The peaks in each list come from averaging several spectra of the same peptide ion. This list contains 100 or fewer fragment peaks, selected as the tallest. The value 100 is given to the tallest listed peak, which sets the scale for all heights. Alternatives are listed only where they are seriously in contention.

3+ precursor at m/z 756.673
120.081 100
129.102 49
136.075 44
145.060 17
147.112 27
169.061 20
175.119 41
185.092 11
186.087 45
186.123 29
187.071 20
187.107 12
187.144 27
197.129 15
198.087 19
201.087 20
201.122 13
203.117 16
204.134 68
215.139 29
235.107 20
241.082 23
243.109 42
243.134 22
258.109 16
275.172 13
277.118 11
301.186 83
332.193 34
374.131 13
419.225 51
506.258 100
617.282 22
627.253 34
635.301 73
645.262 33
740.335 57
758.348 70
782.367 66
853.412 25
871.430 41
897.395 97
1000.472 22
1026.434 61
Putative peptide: ETYHNLLEGGQEDFESSGAGK
Chance of being right: 99%
Mods: none; Theoretical neutral mass: 2266.9978 Da; Bonds covered: 14 of 20; Residues the ladder does not order: E1-N5, G9-Q11
Fragment assignments: 120.081 immonium F; 129.102 y1-H2O; 136.075 immonium Y; 145.060 internal SG; 147.112 y1; 169.061 internal EG-H2O; 186.087 internal GQ; 186.123 y2-H2O; 187.071 internal EG; 187.107 y2-NH3; 204.134 y2; 215.139 internal LE-CO; 243.109 internal GGQ; 243.134 internal LE; 258.109 internal QE; 275.172 y3; 277.118 internal FE; 332.193 y4; 419.225 y5; 506.258 y6; 627.253 b5-H2O; 635.301 y7; 645.262 b5; 740.335 b6-H2O; 758.348 b6; 782.367 y8; 871.430 b7; 897.395 y9; 1000.472 b8; 1026.434 y10

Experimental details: Sample: Homo sapiens. Precursor fragmentation: HCD.